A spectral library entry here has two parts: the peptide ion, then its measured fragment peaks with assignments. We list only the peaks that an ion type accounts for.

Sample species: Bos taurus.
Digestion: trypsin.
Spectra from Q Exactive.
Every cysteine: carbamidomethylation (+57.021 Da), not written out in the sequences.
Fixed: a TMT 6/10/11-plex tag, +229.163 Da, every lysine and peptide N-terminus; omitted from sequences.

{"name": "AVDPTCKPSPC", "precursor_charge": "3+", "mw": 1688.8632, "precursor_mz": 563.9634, "masses": [133.043,157.097,167.081,179.049,185.092,230.170,273.212,276.101,301.208,363.134,372.281,400.276,460.187,515.303,518.298,615.850,707.893,716.395], "heights": [13,7,7,38,6,93,7,100,14,7,4,11,6,58,4,23,5,4], "annotation": ["immonium C(cam)","PS-CO internal","PS-H2O internal","y_1","PS internal","whole tag","a_1","y_2","b_1","y_3","a_2","b_2","y_4","b_3","CK internal","b_7²⁺","b_9²⁺","PTCK internal"]}
Confidence in the match: 0.99